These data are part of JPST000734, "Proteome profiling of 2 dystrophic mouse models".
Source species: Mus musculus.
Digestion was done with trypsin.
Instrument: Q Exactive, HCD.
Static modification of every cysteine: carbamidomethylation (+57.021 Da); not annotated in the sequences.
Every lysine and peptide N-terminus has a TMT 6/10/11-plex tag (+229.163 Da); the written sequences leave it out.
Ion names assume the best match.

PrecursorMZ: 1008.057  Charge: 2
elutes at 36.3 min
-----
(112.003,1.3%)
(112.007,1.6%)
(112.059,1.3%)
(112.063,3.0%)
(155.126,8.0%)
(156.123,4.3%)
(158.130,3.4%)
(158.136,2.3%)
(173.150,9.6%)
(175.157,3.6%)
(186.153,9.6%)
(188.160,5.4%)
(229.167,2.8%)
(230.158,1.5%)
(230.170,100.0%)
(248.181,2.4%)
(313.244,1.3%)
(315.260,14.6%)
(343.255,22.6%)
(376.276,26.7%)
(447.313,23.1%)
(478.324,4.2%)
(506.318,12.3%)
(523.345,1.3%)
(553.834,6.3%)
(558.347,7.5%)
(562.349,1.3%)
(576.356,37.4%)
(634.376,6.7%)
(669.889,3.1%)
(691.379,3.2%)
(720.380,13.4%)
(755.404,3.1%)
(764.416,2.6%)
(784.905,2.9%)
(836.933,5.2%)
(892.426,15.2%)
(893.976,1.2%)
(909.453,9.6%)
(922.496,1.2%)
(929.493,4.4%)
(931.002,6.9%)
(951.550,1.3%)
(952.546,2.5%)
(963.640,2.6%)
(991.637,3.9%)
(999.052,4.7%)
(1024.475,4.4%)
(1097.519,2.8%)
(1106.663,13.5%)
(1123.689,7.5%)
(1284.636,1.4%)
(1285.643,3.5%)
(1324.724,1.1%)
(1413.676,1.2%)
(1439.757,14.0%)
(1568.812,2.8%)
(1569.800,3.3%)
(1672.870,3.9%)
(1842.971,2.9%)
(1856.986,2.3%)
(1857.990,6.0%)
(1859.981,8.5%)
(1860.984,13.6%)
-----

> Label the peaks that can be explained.
cleaved tag (230.170), a1 (315.260), b1 (343.255), y1 (376.276), y2 (447.313), a2 (478.324), b2 (506.318), b5 2+ (553.834), y3-H2O (558.347), y3 (576.356), b3 (634.376), y4 (691.379), b7 2+ (720.380), y8 2+ (755.404), int(YQKD) (764.416), b8 2+ (784.905), y9 2+ (836.933), y5-NH3 (892.426), y5 (909.453), a4 (963.640), b4 (991.637), precursor-H2O 2+ (999.052), y6 (1024.475), b5 (1106.663), b6 (1324.724), b7 (1439.757), b8 (1568.812), y9 (1672.870)

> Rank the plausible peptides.
LYQKDW(diox)DEAK (good, 90%)